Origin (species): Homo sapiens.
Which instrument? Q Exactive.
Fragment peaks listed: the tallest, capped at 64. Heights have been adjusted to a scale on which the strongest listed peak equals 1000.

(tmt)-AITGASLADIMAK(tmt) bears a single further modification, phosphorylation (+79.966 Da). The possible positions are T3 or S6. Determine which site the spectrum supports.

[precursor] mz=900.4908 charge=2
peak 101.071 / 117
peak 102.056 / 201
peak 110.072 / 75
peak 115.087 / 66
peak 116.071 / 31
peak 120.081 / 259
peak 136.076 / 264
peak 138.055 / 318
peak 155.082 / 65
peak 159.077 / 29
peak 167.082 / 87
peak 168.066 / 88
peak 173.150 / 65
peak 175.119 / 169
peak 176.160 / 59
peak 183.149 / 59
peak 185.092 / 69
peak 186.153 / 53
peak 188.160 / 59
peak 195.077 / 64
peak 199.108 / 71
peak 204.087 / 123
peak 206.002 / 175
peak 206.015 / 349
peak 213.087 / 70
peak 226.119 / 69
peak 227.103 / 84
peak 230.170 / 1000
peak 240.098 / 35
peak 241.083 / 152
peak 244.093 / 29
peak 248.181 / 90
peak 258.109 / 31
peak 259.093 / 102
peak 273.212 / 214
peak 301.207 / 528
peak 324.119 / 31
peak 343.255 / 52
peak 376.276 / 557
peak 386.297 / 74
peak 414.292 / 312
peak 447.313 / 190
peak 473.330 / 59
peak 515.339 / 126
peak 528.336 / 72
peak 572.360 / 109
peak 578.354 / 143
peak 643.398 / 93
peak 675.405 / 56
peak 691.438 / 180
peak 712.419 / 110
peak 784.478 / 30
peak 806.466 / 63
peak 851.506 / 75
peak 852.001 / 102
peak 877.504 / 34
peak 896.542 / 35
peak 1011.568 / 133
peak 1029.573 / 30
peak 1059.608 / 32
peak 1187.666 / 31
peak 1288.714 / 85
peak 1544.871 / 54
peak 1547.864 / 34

With the modification at S6, the peptide reads (tmt)-AITGAS(ph)LADIMAK(tmt). ion(s): b3 at 515.339, b4 at 572.360 and b5 at 643.398 | fits: S6 | does not fit: T3.

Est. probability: 99%
Ion assignments:
376.276	y1
447.313	y2
578.354	y3
691.438	y4
806.466	y5
877.504	y6
301.207	b1
414.292	b2
515.339	b3
572.360	b4
643.398	b5
1059.608	y8-H3PO4
1187.666	y10-H3PO4
1288.714	y11-H3PO4
712.419	b6-H3PO4
896.542	b8-H3PO4
1011.568	b9-H3PO4
273.212	a1
386.297	a2
851.506	p-H3PO4(2+)
230.170	intact tag
852.001	p-H3PO4(2+) M+1